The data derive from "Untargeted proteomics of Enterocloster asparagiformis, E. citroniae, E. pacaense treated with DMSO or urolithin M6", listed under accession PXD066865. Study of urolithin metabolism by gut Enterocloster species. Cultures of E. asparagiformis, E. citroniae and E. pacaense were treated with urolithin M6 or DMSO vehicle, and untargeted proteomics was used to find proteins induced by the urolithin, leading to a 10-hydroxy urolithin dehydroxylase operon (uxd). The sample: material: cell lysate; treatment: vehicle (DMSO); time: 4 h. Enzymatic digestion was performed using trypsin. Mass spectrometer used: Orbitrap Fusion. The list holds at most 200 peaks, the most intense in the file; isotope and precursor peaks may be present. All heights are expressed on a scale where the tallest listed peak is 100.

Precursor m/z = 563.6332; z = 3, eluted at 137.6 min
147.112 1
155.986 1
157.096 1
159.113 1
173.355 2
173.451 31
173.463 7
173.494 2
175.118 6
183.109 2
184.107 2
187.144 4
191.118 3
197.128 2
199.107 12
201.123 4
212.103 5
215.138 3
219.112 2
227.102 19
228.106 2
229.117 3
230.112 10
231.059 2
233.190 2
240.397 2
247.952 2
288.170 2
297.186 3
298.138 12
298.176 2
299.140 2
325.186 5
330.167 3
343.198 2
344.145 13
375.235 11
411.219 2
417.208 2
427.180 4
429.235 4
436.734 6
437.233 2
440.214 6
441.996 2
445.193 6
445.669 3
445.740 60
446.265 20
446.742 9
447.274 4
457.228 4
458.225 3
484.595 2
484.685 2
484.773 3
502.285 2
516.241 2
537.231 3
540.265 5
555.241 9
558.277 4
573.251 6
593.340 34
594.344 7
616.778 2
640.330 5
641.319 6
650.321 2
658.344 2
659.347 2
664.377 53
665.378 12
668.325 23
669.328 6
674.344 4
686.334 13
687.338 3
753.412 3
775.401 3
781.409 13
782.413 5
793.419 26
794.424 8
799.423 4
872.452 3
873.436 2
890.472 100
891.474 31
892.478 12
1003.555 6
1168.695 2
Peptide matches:
1) GATLDDILPEAFATVR (99%)
Chemical formula: C75H121N19O25 | Calculated mass: 1687.8781 Da | Precursor mass error: -0.2 ppm | Cleavages seen: 11 of 15 | Measured neutral mass: 1687.878 Da | Residues whose order the peaks leave open: G1-T3, F12-A13, T14-V15
Assigned peaks: y1 (175.12), y3 (375.24), y5 (593.34), y6 (664.38), y7 (793.42), y8 (890.47), y8++ (445.74), y9 (1003.56), y9++ (502.29), b3 (230.11), b4 (343.20), b5 (458.23), b6 (573.25), b7 (686.33), b8 (799.42), y5-H2O++ (288.17), y7-H2O (775.40), y8-H2O++ (436.73), b3-H2O (212.10), b4-H2O (325.19), b5-H2O (440.21), b6-H2O (555.24), b7-H2O (668.33), b8-H2O (781.41), a7 (658.34), int TL-CO (187.14), int AF-CO (191.12), int TL-H2O (197.13), int PE-CO (199.11), int TV (201.12), int TL (215.14), int AF (219.11), int PE (227.10), int LD (229.12), int DD (231.06), int PEA (298.14), int TLD (330.17), int LDD (344.15), int TLDD (445.19), int LDDI (457.23), int PEAFA (516.24), int PE 13C (228.11), int PEA 13C (299.14), y8-H2O++ 13C (437.23), y5 13C (594.34), a7 13C (659.35), y6 13C (665.38), b7-H2O 13C (669.33), b7 13C (687.34), b8-H2O 13C (782.41), y7 13C (794.42), y8 13C (891.47), y8 13C2 (892.48)